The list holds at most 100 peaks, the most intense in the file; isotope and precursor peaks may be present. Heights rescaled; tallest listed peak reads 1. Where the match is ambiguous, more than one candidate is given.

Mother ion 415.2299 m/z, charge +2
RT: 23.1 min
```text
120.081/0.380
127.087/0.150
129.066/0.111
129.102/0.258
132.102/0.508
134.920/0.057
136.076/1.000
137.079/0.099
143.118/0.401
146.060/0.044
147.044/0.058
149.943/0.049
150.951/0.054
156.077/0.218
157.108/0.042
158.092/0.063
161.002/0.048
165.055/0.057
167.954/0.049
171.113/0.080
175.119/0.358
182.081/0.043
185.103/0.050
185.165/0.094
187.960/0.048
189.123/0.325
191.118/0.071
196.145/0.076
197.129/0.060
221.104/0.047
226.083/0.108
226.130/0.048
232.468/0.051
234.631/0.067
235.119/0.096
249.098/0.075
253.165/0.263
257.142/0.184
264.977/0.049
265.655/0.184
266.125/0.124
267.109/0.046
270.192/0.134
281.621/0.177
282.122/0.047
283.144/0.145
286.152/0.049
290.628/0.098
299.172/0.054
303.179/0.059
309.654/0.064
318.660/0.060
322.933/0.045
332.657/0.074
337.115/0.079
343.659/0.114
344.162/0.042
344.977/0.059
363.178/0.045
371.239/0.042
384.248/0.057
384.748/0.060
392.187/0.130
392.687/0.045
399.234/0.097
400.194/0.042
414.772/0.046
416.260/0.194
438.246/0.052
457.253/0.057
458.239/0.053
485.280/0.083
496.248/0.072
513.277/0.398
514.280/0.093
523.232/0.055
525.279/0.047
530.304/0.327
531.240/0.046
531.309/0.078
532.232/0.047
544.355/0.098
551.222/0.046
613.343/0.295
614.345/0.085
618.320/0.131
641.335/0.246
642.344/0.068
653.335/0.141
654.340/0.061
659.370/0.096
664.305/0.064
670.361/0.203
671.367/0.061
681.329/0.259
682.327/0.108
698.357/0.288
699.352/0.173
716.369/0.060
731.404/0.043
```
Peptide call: LRENQGL - almost certain
Matched intensity: 33%
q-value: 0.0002
Measured neutral mass: 828.445 Da
Stretches of unproven order: none
Peak identities: y1 = 132.10; y2-H2O = 171.11; y2 = 189.12; b2-NH3 = 253.17; b4 2+ = 257.14; b2 = 270.19; y3-H2O = 299.17; a3 = 371.24; b3 = 399.23; internal REN = 400.19; a4 = 485.28; b4-NH3 = 496.25; b4 = 513.28; b4 iso1 = 514.28; a5 = 613.34; a5 iso1 = 614.35; b5 = 641.34; b5 iso1 = 642.34; a6 = 670.36; a6 iso1 = 671.37; b6-NH3 = 681.33; b6-NH3 iso1 = 682.33; b6 = 698.36; y6 = 716.37

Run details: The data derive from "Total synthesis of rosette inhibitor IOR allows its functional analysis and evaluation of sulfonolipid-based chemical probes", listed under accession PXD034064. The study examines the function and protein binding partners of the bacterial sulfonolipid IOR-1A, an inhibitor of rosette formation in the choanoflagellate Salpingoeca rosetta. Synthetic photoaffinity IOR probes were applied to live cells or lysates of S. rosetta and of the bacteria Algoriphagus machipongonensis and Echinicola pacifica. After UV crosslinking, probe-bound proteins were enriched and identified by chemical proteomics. The protease here was trypsin.